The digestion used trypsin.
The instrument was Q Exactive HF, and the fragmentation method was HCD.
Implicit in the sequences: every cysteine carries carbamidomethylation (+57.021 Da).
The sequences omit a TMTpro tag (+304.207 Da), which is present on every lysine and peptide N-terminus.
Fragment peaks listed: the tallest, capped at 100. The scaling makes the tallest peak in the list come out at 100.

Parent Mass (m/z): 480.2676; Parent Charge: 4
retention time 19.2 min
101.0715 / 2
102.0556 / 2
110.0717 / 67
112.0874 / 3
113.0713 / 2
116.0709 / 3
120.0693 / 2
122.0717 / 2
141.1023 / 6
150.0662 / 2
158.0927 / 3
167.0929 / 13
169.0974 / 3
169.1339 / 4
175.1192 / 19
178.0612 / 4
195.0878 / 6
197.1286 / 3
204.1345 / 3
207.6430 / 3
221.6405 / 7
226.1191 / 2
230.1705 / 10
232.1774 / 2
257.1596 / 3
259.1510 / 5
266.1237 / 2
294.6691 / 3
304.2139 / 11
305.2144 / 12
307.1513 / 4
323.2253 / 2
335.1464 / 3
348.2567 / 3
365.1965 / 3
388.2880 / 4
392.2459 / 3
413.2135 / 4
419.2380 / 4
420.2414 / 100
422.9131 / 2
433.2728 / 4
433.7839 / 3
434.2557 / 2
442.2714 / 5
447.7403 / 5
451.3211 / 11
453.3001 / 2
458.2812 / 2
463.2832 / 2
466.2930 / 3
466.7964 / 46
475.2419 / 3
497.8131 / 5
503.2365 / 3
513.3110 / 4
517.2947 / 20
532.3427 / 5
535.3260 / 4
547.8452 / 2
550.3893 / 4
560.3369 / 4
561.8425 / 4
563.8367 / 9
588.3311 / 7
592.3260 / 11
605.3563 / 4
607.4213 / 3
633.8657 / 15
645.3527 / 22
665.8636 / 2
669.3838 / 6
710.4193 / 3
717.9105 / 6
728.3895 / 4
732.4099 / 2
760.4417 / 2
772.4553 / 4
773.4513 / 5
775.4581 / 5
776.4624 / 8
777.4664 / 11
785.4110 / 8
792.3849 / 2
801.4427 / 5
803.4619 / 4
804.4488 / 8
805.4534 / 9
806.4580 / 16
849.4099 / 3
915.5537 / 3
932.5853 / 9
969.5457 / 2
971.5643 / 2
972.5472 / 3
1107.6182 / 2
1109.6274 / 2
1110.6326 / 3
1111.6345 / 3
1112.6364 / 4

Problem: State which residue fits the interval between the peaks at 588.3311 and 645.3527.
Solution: The two peaks differ by 57.0216; this matches glycine (G), residue mass 57.0215.

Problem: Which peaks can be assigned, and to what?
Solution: y1 175.1192, y2 607.4213, y2^2 304.2139, y5 932.5853, y5^2 466.7964, y6^2 535.3260, y7^2 563.8367, y9^2 665.8636, b1 420.2414, b2 517.2947, b3 588.3311, b4 645.3527, b5 792.3849, b6 849.4099, y1-NH3 158.0927, y5-NH3 915.5537, y5-NH3^2 458.2812, y9-CH4SO^2 633.8657, b5-CH4SO 728.3895, b6-CH4SO 785.4110, a1 392.2459, a3 560.3369, PA-CO internal 141.1023, GH-CO internal 167.0929, PA internal 169.0974, PV-CO internal 169.1339, GH internal 195.0878, PV internal 197.1286, PAG internal 226.1191, immonium E 102.0556, immonium H 110.0717, immonium R-NH3 112.0874, whole tag 305.2144

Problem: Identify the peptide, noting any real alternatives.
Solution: DPAGM(ox)GHPVEKR
Confidence: firm

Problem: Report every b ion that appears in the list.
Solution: b1, b2, b3, b4, b5 and b6.

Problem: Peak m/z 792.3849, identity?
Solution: m/z 792.3849 is due to b5, that is, the first 5 residues (DPAGM), charge 1+.

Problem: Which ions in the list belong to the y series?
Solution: y1, y2, y5, y6, y7 and y9.

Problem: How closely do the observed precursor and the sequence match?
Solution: Calculation gives m/z 480.2670, hence an error of +1.3 ppm.